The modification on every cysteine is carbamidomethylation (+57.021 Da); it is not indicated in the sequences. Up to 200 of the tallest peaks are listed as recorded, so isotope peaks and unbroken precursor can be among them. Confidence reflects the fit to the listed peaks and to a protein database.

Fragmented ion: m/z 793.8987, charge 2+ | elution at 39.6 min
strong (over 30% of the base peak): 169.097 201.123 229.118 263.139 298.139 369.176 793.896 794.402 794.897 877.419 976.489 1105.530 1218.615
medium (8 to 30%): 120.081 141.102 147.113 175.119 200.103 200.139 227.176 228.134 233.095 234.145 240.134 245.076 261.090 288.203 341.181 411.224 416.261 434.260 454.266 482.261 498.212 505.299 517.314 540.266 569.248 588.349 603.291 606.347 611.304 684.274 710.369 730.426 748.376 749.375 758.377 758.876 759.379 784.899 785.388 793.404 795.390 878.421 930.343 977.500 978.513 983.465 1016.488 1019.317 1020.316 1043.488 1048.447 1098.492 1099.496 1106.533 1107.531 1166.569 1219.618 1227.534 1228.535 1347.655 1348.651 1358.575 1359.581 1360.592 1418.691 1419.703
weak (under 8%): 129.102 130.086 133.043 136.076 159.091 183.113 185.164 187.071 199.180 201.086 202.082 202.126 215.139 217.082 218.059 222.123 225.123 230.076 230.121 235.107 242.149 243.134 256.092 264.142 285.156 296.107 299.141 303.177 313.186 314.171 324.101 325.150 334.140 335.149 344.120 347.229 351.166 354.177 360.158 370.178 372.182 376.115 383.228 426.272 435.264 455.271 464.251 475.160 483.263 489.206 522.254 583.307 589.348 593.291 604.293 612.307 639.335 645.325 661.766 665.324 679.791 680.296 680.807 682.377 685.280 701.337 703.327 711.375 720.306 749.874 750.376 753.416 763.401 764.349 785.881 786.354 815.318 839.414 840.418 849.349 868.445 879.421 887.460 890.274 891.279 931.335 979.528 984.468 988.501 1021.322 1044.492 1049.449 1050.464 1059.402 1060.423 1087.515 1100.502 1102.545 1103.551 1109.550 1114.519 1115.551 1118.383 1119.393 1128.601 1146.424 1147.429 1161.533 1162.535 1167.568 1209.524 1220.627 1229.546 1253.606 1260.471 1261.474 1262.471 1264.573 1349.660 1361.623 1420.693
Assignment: APAELEVECATQLR (secure)
Monoisotopic mass: 1585.7770 Da; Mass error: +3.7 ppm; Share of listed intensity explained: 49%; Bond coverage: 13 of 13; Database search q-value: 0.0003; Protein: Phorbol-12-myristate-13-acetate-induced protein 1 (PMAIP1, Q13794); Protein positions: 17-30; Organism: Homo sapiens; Observed mass: 1585.783 Da
Peak labels: 794.402 (parent++ isotope) | 793.896 (parent++) | 877.419 (y7+) | 1105.530 (y9+) | 169.097 (b2+) | 976.489 (y8+) | 369.176 (b4+) | 794.897 (parent++ 2nd isotope) | 1218.615 (y10+) | 298.139 (int PAE) | 141.102 (a2+) | 175.119 (y1+) | 1106.533 (y9+ isotope) | 748.376 (y6+) | 240.134 (b3+) | 878.421 (y7+ isotope) | 758.377 (y13++) | 977.500 (y8+ isotope) | 611.304 (b6+) | 482.261 (b5+) | 1219.618 (y10+ isotope) | 411.224 (int PAEL) | 454.266 (a5+) | 758.876 (y13++ isotope) | 1418.691 (y12+) | 1347.655 (y11+) | 517.314 (y4+) | 1419.703 (y12+ isotope) | 288.203 (y2+) | 710.369 (b7+) | 341.181 (a4+) | 785.388 (parent-NH3++) | 540.266 (int PAELE) | 749.375 (y6+ isotope) | 588.349 (y5+) | 759.379 (y13++ 2nd isotope) | 1348.651 (y11+ isotope) | 416.261 (y3+) | 1107.531 (y9+ 2nd isotope) | 370.178 (b4+ isotope) | 1220.627 (y10+ 2nd isotope) | 839.414 (b8+) | 612.307 (b6+ isotope) | 879.421 (y7+ 2nd isotope) | 1087.515 (y9-H2O+) | 639.335 (int PAELEV) | 483.263 (b5+ isotope) | 299.141 (int PAE isotope) | 314.171 (int AEL) | 750.376 (y6+ 2nd isotope) | 583.307 (a6+) | 701.337 (y12-NH3++) | 589.348 (y5+ isotope) | 711.375 (b7+ isotope) | 1349.660 (y11+ 2nd isotope) | 133.043 (immonium C(cam)) | 351.166 (b4-H2O+) | 593.291 (b6-H2O+) | 455.271 (a5+ isotope) | 665.324 (y11-H2O++) | 464.251 (b5-H2O+) | 222.123 (b3-H2O+) | 682.377 (a7+) | 840.418 (b8+ isotope)

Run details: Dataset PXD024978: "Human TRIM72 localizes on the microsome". Sample species: Homo sapiens. The digestion used trypsin. Acquisition: HCD on Q Exactive.